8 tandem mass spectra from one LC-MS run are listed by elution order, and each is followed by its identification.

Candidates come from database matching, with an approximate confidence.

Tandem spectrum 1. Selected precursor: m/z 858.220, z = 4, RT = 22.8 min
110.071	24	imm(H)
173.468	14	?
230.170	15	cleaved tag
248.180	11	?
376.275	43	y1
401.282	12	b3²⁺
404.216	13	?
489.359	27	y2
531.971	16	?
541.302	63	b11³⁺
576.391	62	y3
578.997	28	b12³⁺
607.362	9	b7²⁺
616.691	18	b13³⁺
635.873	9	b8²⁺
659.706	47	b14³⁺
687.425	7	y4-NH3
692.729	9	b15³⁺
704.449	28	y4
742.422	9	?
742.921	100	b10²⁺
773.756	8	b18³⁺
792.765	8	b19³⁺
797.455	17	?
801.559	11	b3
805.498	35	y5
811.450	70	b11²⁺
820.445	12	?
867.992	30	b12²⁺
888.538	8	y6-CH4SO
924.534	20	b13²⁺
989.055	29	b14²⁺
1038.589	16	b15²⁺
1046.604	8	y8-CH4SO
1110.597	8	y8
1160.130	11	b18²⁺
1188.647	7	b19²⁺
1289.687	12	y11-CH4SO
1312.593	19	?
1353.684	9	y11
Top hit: (+229.16)-K(+229.16)LTPGEEGVDHIIEVGGEGTM(+15.99)TQSLK(+229.16) with an M+1 precursor
Posterior probability: 99%
Modified residues: a TMT 6/10/11-plex tag on the N-terminus, a TMT 6/10/11-plex tag on K1, oxidation on M21 and a TMT 6/10/11-plex tag on K26
Cleavages seen: 16 of 25

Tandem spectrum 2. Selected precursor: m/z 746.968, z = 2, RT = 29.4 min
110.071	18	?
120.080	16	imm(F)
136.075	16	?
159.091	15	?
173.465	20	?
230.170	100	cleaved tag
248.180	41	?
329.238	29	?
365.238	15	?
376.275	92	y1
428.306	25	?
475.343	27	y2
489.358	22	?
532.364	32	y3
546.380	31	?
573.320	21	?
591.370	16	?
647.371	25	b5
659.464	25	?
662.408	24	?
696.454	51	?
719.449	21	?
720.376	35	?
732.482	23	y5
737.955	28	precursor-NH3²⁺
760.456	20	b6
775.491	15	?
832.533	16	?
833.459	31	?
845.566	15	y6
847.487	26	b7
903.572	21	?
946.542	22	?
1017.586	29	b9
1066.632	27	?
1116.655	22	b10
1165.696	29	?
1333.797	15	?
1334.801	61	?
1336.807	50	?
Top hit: (+229.16)-GFGGVLSIGVK(+229.16) with an M+1 precursor
Posterior probability: 99%
Modified residues: a TMT 6/10/11-plex tag on the N-terminus and a TMT 6/10/11-plex tag on K11
Cleavages seen: 6 of 10

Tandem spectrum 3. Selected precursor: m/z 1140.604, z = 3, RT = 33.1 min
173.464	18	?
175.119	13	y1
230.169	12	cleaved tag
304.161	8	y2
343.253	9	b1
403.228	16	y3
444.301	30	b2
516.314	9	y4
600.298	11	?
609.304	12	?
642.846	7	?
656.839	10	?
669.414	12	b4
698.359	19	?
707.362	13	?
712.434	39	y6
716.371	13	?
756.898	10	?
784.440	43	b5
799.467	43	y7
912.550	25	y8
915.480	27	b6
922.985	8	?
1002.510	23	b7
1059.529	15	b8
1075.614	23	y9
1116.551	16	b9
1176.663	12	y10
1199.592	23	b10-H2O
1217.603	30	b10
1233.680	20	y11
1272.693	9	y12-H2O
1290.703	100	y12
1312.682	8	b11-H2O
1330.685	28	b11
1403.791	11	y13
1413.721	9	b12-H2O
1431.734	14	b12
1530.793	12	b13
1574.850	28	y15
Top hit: (+229.16)-LTPQDMSGGTITVSNIGNIGGTYLSPVIVER with an M+1 precursor
Posterior probability: 98%
Modified residues: a TMT 6/10/11-plex tag on the N-terminus
Cleavages seen: 25 of 30

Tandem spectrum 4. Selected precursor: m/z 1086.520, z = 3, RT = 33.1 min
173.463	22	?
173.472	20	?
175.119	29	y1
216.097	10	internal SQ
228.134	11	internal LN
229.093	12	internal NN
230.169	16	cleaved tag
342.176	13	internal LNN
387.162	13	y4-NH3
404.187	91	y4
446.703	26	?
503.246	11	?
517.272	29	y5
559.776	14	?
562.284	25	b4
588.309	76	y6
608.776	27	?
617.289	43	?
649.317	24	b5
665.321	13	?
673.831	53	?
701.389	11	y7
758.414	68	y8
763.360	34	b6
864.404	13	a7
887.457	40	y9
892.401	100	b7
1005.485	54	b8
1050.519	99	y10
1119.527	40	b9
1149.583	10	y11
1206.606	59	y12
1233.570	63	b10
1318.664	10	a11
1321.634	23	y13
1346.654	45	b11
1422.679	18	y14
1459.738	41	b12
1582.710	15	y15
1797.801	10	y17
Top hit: (+229.16)-SGGMSNELNNIISQC(+57.02)TDGVYEGIAIGGDR with an M+1 precursor
Posterior probability: 99%
Modified residues: a TMT 6/10/11-plex tag on the N-terminus and carbamidomethylation on C15
Cleavages seen: 22 of 28

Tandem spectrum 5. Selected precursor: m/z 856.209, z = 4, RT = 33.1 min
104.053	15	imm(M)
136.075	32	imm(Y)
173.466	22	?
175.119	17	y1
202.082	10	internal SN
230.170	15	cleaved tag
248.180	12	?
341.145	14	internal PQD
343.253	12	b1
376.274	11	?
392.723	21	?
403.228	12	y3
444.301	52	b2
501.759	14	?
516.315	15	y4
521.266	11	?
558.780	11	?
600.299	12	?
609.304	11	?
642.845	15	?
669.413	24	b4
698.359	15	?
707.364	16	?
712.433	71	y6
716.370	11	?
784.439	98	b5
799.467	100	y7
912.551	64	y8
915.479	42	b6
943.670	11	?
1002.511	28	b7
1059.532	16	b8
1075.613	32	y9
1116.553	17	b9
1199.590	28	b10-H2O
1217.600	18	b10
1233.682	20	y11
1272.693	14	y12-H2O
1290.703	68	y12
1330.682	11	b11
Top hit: (+229.16)-LTPQDMSGGTITVSNIGNIGGTYLSPVIVER with an M+3 precursor
Posterior probability: 95%
Modified residues: a TMT 6/10/11-plex tag on the N-terminus
Cleavages seen: 19 of 30

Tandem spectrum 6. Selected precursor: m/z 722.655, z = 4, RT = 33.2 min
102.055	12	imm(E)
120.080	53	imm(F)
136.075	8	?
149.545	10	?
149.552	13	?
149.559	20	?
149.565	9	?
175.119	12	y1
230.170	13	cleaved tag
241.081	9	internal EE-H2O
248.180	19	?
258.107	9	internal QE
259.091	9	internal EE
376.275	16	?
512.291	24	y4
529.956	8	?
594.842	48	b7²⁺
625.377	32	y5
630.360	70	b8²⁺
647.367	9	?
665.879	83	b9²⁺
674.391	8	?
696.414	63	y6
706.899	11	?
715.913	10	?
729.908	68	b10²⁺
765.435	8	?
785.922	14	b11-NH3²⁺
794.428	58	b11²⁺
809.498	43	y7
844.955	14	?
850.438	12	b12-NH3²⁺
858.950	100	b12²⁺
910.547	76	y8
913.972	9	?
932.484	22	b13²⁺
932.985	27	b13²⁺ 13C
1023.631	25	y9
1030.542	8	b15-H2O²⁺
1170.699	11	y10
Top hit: (+229.16)-K(+229.16)FPGNADAAQEEFLTLALSHLR with an M+1 precursor
Posterior probability: 99%
Modified residues: a TMT 6/10/11-plex tag on the N-terminus and a TMT 6/10/11-plex tag on K1
Cleavages seen: 13 of 21

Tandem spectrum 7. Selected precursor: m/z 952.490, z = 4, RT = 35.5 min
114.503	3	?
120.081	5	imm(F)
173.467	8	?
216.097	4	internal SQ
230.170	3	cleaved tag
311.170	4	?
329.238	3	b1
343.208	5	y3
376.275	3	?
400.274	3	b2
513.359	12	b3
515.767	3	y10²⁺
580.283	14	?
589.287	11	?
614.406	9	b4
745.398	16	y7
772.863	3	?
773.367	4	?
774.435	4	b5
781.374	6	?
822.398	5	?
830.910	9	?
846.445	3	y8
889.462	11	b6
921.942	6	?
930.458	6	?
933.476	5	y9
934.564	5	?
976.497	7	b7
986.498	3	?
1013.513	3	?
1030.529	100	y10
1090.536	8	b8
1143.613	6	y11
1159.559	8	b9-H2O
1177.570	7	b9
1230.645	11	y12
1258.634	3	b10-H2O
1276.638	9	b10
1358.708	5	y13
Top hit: (+229.16)-VAITC(+57.02)DSNSVGNNVQALSQFLQSLPSTPASFPAR with an M+1 precursor
Posterior probability: 98%
Modified residues: a TMT 6/10/11-plex tag on the N-terminus and carbamidomethylation on C5
Cleavages seen: 18 of 33

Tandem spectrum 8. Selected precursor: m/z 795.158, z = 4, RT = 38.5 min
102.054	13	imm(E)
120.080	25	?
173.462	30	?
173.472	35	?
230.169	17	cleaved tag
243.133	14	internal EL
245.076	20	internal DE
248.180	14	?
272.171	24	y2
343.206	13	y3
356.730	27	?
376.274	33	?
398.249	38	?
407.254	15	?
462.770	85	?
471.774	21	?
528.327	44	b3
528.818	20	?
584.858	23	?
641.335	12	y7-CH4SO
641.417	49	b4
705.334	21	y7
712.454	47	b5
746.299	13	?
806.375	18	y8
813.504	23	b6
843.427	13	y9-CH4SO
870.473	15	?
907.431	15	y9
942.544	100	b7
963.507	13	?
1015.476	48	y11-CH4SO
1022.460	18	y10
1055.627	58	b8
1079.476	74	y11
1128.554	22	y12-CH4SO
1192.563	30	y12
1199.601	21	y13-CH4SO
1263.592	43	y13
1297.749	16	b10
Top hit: (+229.16)-VAQIATELLEMGADEIALGDTTGM(+15.99)GTAPR with an M+1 precursor
Posterior probability: 99%
Modified residues: a TMT 6/10/11-plex tag on the N-terminus and oxidation on M24
Cleavages seen: 16 of 28

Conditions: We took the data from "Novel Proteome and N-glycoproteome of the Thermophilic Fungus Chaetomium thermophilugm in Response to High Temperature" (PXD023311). This sample is of Thermochaetoides thermophila origin. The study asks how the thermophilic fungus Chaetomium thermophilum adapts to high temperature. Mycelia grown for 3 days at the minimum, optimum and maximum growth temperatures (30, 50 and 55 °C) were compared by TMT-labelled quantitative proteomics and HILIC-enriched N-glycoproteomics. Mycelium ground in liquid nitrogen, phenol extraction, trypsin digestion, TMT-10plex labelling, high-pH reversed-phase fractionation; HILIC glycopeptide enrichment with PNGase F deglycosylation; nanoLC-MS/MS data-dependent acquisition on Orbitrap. Sample conditions: strain: CGMCC 3.17990; material: mycelium; medium: CCM medium; time: 3 days growth; temperature: 30, 50 and 55 °C mixed in one TMT set; fraction: 16. The proteins were cleaved with trypsin. The peptide ions were fragmented by HCD; the mass spectrometer was Q Exactive Plus.